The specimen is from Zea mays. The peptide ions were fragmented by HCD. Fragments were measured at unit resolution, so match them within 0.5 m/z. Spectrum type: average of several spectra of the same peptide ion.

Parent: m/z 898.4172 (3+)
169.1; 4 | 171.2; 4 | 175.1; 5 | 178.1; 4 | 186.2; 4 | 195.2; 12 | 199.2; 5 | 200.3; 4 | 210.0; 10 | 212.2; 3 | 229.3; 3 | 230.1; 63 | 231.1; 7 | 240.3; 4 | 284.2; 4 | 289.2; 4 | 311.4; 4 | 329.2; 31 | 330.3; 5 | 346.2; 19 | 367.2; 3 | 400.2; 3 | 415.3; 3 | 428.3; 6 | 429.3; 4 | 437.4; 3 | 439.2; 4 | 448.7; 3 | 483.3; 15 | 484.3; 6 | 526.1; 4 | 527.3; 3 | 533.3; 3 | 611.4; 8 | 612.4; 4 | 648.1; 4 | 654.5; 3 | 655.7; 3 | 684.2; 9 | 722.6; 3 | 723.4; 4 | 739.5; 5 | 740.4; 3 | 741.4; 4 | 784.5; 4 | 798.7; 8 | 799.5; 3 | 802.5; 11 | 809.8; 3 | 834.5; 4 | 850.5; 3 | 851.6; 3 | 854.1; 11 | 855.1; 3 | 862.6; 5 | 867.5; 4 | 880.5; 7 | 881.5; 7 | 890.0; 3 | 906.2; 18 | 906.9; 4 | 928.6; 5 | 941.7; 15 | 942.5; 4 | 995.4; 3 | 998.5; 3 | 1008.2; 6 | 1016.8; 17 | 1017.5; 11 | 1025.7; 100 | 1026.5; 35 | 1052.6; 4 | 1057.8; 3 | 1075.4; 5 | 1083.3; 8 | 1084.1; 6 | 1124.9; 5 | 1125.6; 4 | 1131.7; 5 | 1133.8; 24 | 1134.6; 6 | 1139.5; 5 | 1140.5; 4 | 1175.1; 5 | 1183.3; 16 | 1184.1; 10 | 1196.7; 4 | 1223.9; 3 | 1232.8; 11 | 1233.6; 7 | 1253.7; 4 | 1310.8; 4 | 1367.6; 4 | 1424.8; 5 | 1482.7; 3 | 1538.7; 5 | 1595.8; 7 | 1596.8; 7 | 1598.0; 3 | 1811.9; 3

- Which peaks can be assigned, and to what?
  175.1 → y(1) +R
289.2 → y(3) +GG
346.2 → y(4) +G
483.3 → y(5) +H
611.4 → y(6) +Q
739.5 → y(7) +Q
867.5 → y(8) +Q
1052.6 → y(10) +GQ
1139.5 → y(11) +S
1196.7 → y(12) +G
1253.7 → y(13) +G
1310.8 → y(14) +G
1367.6 → y(15) +G
1424.8 → y(16) +G
1538.7 → y(18) +GG
1595.8 → y(19) +G
798.7 → y(19)++
862.6 → y(20)++ +Q
906.2 → y(21)++ +S
941.7 → y(22)++ +A
1025.7 → y(24)++ +PA
1083.3 → y(25)++ +D
1133.8 → y(26)++ +T
1183.3 → y(27)++ +V
1232.8 → y(28)++ +V
230.1 → b(2) +TQ
329.2 → b(3) +V
428.3 → b(4) +V
1016.8 → y(24)-H2O++
212.2 → b(2)-H2O
723.4 → b(7)-H2O
684.2 → y(15)++ or y(24)+++
484.3 → y(5) 13C
612.4 → y(6) 13C
1140.5 → y(11) 13C
1596.8 → y(19) 13C

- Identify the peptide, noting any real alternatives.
  1. TQVVTDPAASQGGGGGGGGSGQQQQHGGGR (confidence 0.99)

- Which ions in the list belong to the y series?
  y1, y3, y4, y5, y6, y7, y8, y10, y11, y12, y13, y14, y15, y16, y18, y19, y20, y21, y22, y24, y25, y26, y27 and y28.

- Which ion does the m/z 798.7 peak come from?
  The peak at m/z 798.7 is assigned to y(19)++, which represents the last 19 residues (GGGGGGGGSGQQQQHGGGR), charge 2+.

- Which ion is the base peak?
  The ion y(24)++ accounts for m/z 1025.7: the last 24 residues (PAASQGGGGGGGGSGQQQQHGGGR), charge 2+.

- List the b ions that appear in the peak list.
  b2, b3 and b4.